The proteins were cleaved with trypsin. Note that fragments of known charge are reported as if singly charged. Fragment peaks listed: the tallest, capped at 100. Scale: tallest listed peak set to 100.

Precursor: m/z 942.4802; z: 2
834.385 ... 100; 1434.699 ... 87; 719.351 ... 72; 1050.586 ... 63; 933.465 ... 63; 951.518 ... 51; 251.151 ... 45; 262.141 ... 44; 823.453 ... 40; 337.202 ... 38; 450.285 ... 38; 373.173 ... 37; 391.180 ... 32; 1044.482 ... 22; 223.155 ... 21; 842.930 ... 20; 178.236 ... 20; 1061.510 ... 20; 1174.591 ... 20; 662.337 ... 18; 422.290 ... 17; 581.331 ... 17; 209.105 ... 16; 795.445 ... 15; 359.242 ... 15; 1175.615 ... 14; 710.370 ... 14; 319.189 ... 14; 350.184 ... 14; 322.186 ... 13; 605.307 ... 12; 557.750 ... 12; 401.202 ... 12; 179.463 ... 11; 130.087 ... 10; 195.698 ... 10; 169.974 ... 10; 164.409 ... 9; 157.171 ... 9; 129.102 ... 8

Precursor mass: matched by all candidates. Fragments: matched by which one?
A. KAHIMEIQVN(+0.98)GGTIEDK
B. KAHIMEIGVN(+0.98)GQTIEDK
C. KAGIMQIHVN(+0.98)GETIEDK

A: KAHIMEIQVN(+0.98)GGTIEDK. Matched b and y fragment ions: 18 for A, 12 for B and 4 for C.

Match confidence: confident
What each peak is: 129.102 (y1-H2O), 130.087 (y1-NH3), 209.105 (int. AH), 223.155 (int. HI-CO), 251.151 (int. HI), 262.141 (y2), 319.189 (b3-H2O), 322.186 (int. AHI), 337.202 (b3), 373.173 (y3-H2O), 391.180 (y3), 422.290 (a4), 450.285 (b4), 581.331 (b5), 605.307 (y5), 662.337 (y6), 710.370 (b6), 719.351 (y7), 823.453 (b7), 834.385 (y8), 842.930 (y15 2+), 933.465 (y9), 951.518 (b8), 1044.482 (y10-NH3), 1050.586 (b9), 1061.510 (y10), 1174.591 (y11), 1434.699 (y13)